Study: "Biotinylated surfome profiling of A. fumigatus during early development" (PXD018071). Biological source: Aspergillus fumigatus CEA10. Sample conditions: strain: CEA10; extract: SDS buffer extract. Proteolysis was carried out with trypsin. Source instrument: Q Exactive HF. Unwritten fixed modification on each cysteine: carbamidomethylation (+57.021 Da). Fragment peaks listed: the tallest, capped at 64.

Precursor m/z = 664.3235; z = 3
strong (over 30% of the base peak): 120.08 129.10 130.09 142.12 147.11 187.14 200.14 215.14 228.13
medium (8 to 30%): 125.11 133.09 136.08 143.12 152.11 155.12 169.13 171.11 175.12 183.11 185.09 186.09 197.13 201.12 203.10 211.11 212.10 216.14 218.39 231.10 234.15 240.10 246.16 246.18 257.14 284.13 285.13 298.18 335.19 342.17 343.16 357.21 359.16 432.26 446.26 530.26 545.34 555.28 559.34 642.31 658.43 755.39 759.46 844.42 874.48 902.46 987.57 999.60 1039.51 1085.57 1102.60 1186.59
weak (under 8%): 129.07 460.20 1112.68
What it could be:
  LTTEQTMFHFISGYTSK	99%
Mods: none
Elemental formula: C90H135N21O28S
Mass error: -1.0 ppm
Matched intensity: 42%
Cleavages seen: 10 of 16
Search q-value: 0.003
Protein: Phosphoenolpyruvate carboxykinase (ATP) (KXV57_008174, A0A229XXV6)
Measured neutral mass: 1989.949 Da
Residues the ladder does not order: L1-T2, T3-M7, G13-Y14
Assignments: {"immonium F": 120.08, "y1-H2O": 129.10, "y1-NH3": 130.09, "immonium Y": 136.08, "y1": 147.11, "a2": 187.14, "b2-H2O": 197.13, "b2": 215.14, "y2-H2O": 216.14, "y2": 234.15, "b3-H2O": 298.18, "y3": 335.19, "internal TEQ": 359.16, "internal TTEQ": 460.20, "y5": 555.28, "y6": 642.31, "y7": 755.39, "y8": 902.46, "y9": 1039.51, "y10": 1186.59}